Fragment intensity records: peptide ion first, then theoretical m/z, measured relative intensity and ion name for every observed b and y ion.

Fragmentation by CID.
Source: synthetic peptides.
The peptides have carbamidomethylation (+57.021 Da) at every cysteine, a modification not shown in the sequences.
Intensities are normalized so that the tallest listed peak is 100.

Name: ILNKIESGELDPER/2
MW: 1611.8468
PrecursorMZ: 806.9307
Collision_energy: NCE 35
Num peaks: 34
227.175 1 b2
304.162 1 y2
341.218 6 b3
399.740 1 b7^2
401.214 100 y3
408.198 1 y7^2
428.250 1 b8^2
451.714 2 y8^2
469.313 13 b4
516.236 10 y9^2
516.241 10 y4
549.314 1 b10^2
582.397 31 b5
629.325 12 y5
636.825 14 y11^2
655.354 1 b12^2
693.847 41 y12^2
711.440 19 b6
750.389 9 y13^2
758.368 7 y6
798.472 14 b7
815.389 16 y7
855.493 3 b8
902.421 48 y8
984.536 9 b9
1031.464 100 y9
1097.620 10 b10
1144.548 71 y10
1212.647 92 b11
1272.643 7 y11
1309.700 1 b12
1386.686 6 y12
1438.742 5 b13
1499.770 1 y13

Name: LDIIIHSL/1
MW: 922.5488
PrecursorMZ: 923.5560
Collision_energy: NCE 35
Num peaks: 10
342.202 10 b3
356.193 39 y3
455.286 20 b4
469.277 17 y4
568.370 14 b5
582.361 6 y5
695.445 34 y6
705.429 100 b6
792.461 94 b7
810.472 7 y7

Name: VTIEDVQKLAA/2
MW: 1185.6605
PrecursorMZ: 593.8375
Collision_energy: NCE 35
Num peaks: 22
201.123 1 b2
274.176 1 y3
314.207 1 b3
315.203 1 y6^2
402.271 3 y4
443.250 2 b4
457.253 16 b8^2
493.779 2 y9^2
513.795 49 b9^2
530.330 2 y5
544.303 1 y10^2
549.314 100 b10^2
558.277 3 b5
629.398 1 y6
657.345 1 b6
744.425 2 y7
785.404 4 b7
873.468 1 y8
913.499 10 b8
986.552 1 y9
1026.583 18 b9
1097.620 1 b10

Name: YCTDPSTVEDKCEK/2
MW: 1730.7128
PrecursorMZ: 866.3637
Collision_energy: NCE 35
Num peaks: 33
276.155 1 y2
324.101 13 b2
425.149 2 b3
436.186 5 y3
454.213 1 y7^2
540.176 22 b4
548.253 1 y9^2
564.281 11 y4
596.779 20 y10^2
637.229 1 b5
648.774 1 b11^2
654.293 3 y11^2
679.308 56 y5
704.817 9 y12^2
724.261 2 b6
728.790 1 b12^2
784.832 8 y13^2
793.311 4 b13^2
808.351 12 y6
825.308 3 b7
907.419 7 y7
924.377 6 b8
1008.467 5 y8
1053.419 3 b9
1095.499 5 y9
1168.446 6 b10
1192.551 100 y10
1296.541 2 b11
1307.578 8 y11
1408.626 12 y12
1456.572 1 b12
1568.657 1 y13
1585.615 2 b13

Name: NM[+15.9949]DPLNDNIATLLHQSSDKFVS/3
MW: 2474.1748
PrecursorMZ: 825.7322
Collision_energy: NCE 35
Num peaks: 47
262.086 4 b2
298.158 1 y5^2
352.187 1 y3
377.113 8 b3
385.190 1 y7^2
449.219 1 y8^2
474.165 1 b4
480.282 1 y4
517.749 2 y9^2
574.291 1 y10^2
587.249 1 b5
595.309 1 y5
630.833 1 y11^2
681.357 3 y12^2
682.341 2 y6
716.875 7 y13^2
769.373 9 y7
773.417 12 y14^2
789.883 3 b14^2
816.319 3 b7
830.439 1 y15^2
853.912 1 b15^2
887.952 12 y16^2
897.428 4 b16^2
897.431 4 y8
930.362 5 b8
940.944 2 b17^2
944.974 17 y17^2
998.457 10 b18^2
1001.516 6 y18^2
1034.490 3 y9
1043.446 2 b9
1050.042 100 y19^2
1062.505 6 b19^2
1107.556 73 y20^2
1114.483 1 b10
1136.039 4 b20^2
1147.574 2 y10
1215.531 1 b11
1260.658 1 y11
1328.615 1 b12
1361.706 3 y12
1432.743 1 y13
1441.699 1 b13
1545.827 1 y14
1578.758 1 b14
1659.870 1 y15

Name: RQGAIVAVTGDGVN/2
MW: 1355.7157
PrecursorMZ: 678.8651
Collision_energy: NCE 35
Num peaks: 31
232.129 1 y2
285.167 1 b2
289.151 2 y3
342.188 1 b3
348.711 1 b7^2
398.245 4 b8^2
404.178 1 y4
413.226 4 b4
448.769 3 b9^2
461.199 10 y5
477.280 1 b10^2
526.310 17 b5
534.793 6 b11^2
562.247 53 y6
563.304 100 b12^2
612.838 95 b13^2
625.378 41 b6
661.315 21 y7
696.415 24 b7
732.352 19 y8
795.484 98 b8
831.421 11 y9
896.531 30 b9
944.505 2 y10
953.553 6 b10
1015.542 1 y11
1068.580 10 b11
1072.563 1 y12
1125.601 14 b12
1200.622 1 y13
1224.670 5 b13

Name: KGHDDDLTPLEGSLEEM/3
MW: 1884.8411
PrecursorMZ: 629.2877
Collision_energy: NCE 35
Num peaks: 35
186.124 1 b2
277.122 2 b5^2
279.101 5 y2
323.183 1 b3
391.177 3 b7^2
408.144 2 y3
438.210 1 b4
441.701 19 b8^2
490.228 4 b9^2
521.228 4 y4
546.770 10 b10^2
553.237 3 b5
608.260 20 y5
611.291 56 b11^2
639.802 3 b12^2
665.281 8 y6
668.263 2 b6
683.318 5 b13^2
739.860 7 b14^2
781.348 4 b7
794.324 7 y7
804.381 64 b15^2
850.870 3 y15^2
868.902 100 b16^2
879.380 7 y16^2
882.395 5 b8
907.408 2 y8
979.448 2 b9
1004.461 10 y9
1092.532 7 b10
1105.508 1 y10
1218.592 1 y11
1221.575 1 b11
1333.619 1 y12
1365.628 1 b13

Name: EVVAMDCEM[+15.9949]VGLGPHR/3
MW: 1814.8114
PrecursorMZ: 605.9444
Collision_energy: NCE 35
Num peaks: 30
175.119 1 y1
205.119 1 y3^2
229.118 3 b2
233.630 1 y4^2
290.172 1 y5^2
312.178 1 y2
328.187 1 b3
368.217 1 y7^2
399.224 1 b4
409.231 2 y3
466.252 2 y4
506.256 6 y9^2
530.264 43 b5
579.336 5 y5
586.271 12 y10^2
636.358 1 y6
643.784 100 y11^2
645.291 9 b6
709.305 82 y12^2
735.426 2 y7
744.823 97 y13^2
794.357 41 y14^2
821.357 2 b15^2
843.892 1 y15^2
882.461 1 y8
934.365 1 b8
1011.504 1 y9
1081.400 1 b9
1180.468 1 b10
1237.490 1 b11

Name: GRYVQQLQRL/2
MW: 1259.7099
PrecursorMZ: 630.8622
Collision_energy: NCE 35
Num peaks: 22
214.130 16 b2
288.203 15 y2
329.206 2 y5^2
366.693 3 b6^2
377.193 10 b3
393.235 1 y6^2
416.262 27 y3
423.235 4 b7^2
476.262 21 b4
487.264 3 b8^2
524.301 3 y8^2
529.346 27 y4
565.315 100 b9^2
602.352 11 y9^2
604.320 38 b5
657.404 27 y5
732.379 34 b6
785.463 47 y6
845.463 48 b7
884.531 28 y7
973.521 37 b8
1047.595 45 y8

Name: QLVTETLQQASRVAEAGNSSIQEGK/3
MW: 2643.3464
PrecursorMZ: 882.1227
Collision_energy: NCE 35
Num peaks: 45
331.179 1 y6^2
333.177 14 y3
341.218 5 b3
442.266 6 b4
460.228 2 y9^2
461.235 21 y4
495.746 6 y10^2
560.267 4 y11^2
571.309 5 b5
574.320 12 y5
595.786 11 y12^2
661.352 47 y6
672.356 7 b6
723.371 8 y14^2
727.902 15 b13^2
748.384 26 y7
766.887 7 y15^2
785.440 7 b7
802.405 10 y16^2
862.427 50 y8
866.435 9 y17^2
913.499 1 b8
919.448 100 y9
930.464 8 y18^2
948.992 15 b18^2
990.485 37 y10
1036.024 7 b20^2
1041.557 5 b9
1092.566 23 b21^2
1102.051 8 y21^2
1112.595 5 b10
1119.528 34 y11
1190.565 14 y12
1199.627 6 b11
1202.109 14 y23^2
1258.651 3 y24^2
1289.633 4 y13
1355.728 6 b12
1445.734 1 y14
1454.796 6 b13
1525.833 6 b14
1532.766 1 y15
1654.876 4 b15
1725.913 2 b16
1782.934 1 b17